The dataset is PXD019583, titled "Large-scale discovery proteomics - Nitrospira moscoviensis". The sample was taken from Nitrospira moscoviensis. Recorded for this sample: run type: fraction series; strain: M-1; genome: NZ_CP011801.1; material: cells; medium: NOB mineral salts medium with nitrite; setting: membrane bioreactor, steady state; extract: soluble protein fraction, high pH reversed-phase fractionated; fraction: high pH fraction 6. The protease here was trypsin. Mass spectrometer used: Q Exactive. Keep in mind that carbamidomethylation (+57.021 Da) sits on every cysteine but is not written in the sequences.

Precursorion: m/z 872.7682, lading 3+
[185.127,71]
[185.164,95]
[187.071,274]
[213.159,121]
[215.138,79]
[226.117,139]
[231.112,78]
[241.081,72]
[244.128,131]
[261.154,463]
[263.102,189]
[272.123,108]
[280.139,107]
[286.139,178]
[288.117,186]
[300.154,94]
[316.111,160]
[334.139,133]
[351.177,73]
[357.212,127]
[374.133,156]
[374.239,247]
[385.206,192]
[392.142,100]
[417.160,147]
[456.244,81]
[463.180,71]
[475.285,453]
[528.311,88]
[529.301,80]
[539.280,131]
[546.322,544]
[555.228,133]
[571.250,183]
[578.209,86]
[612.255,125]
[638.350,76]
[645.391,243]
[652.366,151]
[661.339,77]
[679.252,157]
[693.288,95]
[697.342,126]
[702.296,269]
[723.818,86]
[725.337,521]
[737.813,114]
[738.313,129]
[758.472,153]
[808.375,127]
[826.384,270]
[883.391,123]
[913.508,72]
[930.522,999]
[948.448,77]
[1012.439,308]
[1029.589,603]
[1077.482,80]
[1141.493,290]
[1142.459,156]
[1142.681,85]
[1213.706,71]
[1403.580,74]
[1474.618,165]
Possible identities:
  AAHAGM[+15.9949]GITGEEFDALVGDLVATLNK (prob. 0.99)
Chemical formula: C113H182N30O39S
Calculated monoisotopic mass: 2615.2901 Da
Error: -2.8 ppm
Explained intensity: 87%
Bonds covered: 18 of 25
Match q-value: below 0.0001
Taxon: Nitrospira moscoviensis
Assignments: 930.522 y9 | 1029.589 y10 | 546.322 y5 | 725.337 b8 | 261.154 y2 | 475.285 y4 | 1012.439 b11 | 1141.493 b12 | 187.071 internal-GE | 826.384 b9 | 702.296 b14++ | 374.239 y3 | 645.391 y6 | 385.206 internal-LVGD | 263.102 internal-FD | 288.117 internal-TGE | 571.250 b12++ | 286.139 internal-GDL | 1474.618 b15 | 316.111 internal-GEE | 374.133 internal-EFD-H2O | 758.472 y7 | 417.160 internal-TGEE | 555.228 b6 | 334.139 internal-FDA | 244.128 y2-NH3 | 738.313 b15++ M+1 | 357.212 y3-NH3 | 808.375 b9-H2O | 697.342 a8 | 612.255 b7 | 213.159 internal-LV | 737.813 b15++ | 272.123 internal-VGD | 280.139 b3 | 392.142 internal-EFD | 185.164 internal-LV-CO | 693.288 b14-H2O++ | 300.154 internal-DAL | 528.311 y5-H2O | 1142.681 y11 | 529.301 y5-NH3 | 215.138 internal-IT | 661.339 b8-CH4SO | 948.448 b11-CH4SO | 1403.580 b14 | 351.177 b4 | 463.180 internal-GEEF | 185.127 internal-AL | 1213.706 y12